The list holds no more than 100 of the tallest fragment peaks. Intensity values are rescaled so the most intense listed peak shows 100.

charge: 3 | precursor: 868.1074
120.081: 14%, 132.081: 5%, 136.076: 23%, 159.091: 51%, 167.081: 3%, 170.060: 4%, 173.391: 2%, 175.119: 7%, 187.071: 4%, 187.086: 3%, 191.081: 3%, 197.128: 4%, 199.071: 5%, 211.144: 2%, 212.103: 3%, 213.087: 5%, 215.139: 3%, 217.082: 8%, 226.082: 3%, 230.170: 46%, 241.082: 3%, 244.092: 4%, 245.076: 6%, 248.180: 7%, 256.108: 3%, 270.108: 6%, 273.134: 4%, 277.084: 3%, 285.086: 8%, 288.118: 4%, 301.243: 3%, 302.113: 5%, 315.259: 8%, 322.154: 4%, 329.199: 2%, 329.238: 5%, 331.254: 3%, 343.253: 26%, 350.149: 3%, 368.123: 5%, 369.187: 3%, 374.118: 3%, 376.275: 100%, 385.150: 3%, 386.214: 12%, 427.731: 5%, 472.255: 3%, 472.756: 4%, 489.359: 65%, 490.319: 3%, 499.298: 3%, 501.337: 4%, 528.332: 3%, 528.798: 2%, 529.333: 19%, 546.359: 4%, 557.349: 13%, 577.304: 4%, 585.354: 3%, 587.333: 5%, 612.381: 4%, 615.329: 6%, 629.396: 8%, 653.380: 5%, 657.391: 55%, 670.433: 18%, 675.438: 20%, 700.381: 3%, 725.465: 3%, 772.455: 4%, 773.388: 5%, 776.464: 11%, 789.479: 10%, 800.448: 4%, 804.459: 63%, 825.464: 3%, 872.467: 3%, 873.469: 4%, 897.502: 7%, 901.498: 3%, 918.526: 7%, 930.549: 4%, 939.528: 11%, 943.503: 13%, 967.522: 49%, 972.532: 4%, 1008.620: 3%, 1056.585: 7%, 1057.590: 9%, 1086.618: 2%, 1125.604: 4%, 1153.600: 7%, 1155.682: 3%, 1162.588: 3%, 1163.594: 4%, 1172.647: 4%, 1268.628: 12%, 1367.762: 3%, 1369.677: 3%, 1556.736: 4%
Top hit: [+229.1629]-LWQFYWDTADEENWIK[+229.1629] [99%]
Error: +2.2 ppm; Backbone bonds with an ion: 14 of 15; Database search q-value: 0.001; Source protein: Spectrin beta chain (beta-Spec, Q00963); Taxon: Drosophila melanogaster; Stretches of unproven order: D10-E11
Fragment assignments:
y1: 376.275
y2: 489.359
y3: 675.438
y4: 789.479
y5: 918.526
y7: 1162.588
b1: 343.253
b2: 529.333
b3: 657.391
b4: 804.459
b5: 967.522
b6: 1153.600
b7: 1268.628
b8: 1369.677
y4-NH3: 772.455
y5-NH3: 901.498
a1: 315.259
a2: 501.337
a3: 629.396
a4: 776.464
a5: 939.528
a6: 1125.604
int AD: 187.071
int DT-H2O: 199.071
int DT: 217.082
int EN-H2O: 226.082
int EN: 244.092
int DE: 245.076
int DTA-H2O: 270.108
int DTA: 288.118
int WD: 302.113
int YW-CO: 322.154
int YW: 350.149
int DEE: 374.118
imm F: 120.081
imm Y: 136.076
imm W: 159.091
intact tag: 230.170
y7 13C: 1163.594
Apparently also in the isolation window: [+229.1629]-VVELPYQNPDFSM[+15.9949]LLLLPNR [z=3] - y1 175.119, y3 386.214, y4 499.298, b3 557.349, y5 612.381, b4 670.433, y6 725.465, b6 930.549, b8 1172.647

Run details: Taxon: Drosophila melanogaster. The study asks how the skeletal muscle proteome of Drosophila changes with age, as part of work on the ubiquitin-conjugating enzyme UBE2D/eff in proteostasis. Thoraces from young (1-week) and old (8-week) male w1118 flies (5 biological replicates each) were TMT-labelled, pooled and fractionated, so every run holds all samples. Sample conditions: run type: fraction series; strain: w1118; material: thorax (skeletal muscle), male; mixed conditions: age 1 week and 8 weeks; fraction: 8. The digestion used trypsin. Data were collected with HCD fragmentation on Orbitrap Fusion.